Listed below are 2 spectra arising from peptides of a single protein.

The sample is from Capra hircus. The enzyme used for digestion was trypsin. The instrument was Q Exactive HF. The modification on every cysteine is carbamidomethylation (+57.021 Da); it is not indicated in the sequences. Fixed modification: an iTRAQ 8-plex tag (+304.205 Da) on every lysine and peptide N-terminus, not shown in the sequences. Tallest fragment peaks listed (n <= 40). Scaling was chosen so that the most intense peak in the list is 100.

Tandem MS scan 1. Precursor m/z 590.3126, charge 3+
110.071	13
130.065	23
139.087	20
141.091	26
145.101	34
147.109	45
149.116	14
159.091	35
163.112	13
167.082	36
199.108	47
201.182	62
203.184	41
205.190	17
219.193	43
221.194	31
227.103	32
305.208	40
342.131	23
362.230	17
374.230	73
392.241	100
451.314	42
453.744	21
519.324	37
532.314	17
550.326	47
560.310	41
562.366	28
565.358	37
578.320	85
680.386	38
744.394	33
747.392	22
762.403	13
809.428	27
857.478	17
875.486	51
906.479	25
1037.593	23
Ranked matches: {"SWPSTPEDNK": "99%"}
What each peak is: 451.314 is y1 | 565.358 is y2 | 680.386 is y3 | 809.428 is y4 | 906.479 is y5 | 453.744 is y5^2 | 392.241 is b1 | 578.320 is b2 | 762.403 is b4 | 560.310 is b2-18 | 744.394 is b4-18 | 550.326 is a2 | 159.091 is imm(W) | 305.208 is whole tag

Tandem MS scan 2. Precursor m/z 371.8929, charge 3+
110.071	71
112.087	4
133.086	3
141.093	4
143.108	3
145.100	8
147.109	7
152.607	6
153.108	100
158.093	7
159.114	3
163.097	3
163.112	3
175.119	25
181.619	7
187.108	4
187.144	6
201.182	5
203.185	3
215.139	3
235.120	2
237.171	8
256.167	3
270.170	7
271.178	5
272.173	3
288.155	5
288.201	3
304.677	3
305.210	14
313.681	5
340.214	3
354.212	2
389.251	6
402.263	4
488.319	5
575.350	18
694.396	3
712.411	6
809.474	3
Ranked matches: {"PHSVTLR": "99%"}
What each peak is: 175.119 is y1 | 288.201 is y2 | 389.251 is y3 | 488.319 is y4 | 575.350 is y5 | 712.411 is y6 | 402.263 is b1 | 270.170 is b2^2 | 313.681 is b3^2 | 158.093 is y1-17 | 271.178 is y2-17 | 694.396 is y6-18 | 304.677 is b3-18^2 | 354.212 is b4-18^2 | 159.114 is internal SV-28 | 187.108 is internal SV | 187.144 is internal TL-28 | 215.139 is internal TL | 288.155 is internal SVT | 110.071 is imm(H) | 112.087 is imm(R-17) | 305.210 is whole tag

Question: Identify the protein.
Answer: PDZ and LIM domain protein 4 (PDLIM4, A0A452E8Y9).

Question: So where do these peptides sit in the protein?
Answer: PHSVTLR (2-8), SWPSTPEDNK (87-96).

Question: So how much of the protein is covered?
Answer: 17 of its 331 residues (5%).